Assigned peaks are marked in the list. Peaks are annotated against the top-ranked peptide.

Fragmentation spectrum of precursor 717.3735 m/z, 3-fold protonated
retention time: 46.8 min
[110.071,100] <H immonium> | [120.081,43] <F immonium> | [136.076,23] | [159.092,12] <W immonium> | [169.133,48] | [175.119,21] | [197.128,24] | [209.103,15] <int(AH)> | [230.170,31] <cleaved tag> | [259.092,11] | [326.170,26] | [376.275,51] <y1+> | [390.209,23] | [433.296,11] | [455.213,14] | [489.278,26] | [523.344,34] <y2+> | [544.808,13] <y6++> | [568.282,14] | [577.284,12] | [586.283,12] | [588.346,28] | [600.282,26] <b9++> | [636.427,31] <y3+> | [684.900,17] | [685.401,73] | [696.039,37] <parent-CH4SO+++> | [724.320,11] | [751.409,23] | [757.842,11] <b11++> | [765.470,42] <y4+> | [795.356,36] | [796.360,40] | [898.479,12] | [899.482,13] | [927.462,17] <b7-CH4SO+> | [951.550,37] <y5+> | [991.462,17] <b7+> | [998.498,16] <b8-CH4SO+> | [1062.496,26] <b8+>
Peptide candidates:
1) (+229.16)-DM(+15.99)GLVDDAHWELFK(+229.16) (very high)
PTMs: a TMT 6/10/11-plex tag on the N-terminus, oxidation on M2 and a TMT 6/10/11-plex tag on K14; Formula: C92[13C]8H150N20[15N]2O28S; Monoisotopic mass: 2149.0920 Da; Mass error: +3.1 ppm; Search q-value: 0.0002; Source protein: tRNA uridine 5-carboxymethylaminomethyl modification enzyme MnmG (mnmG, A0ABX6NBS9); Organism: Oceanidesulfovibrio marinus; Measured neutral mass: 2149.099 Da

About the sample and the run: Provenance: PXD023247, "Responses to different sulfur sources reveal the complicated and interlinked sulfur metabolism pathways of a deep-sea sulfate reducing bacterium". The sample is from Oceanidesulfovibrio marinus. The sample: run type: fraction series; strain: CS1; material: cells. Protein cleavage by trypsin. Fragment spectra were generated by HCD and measured on Q Exactive Plus.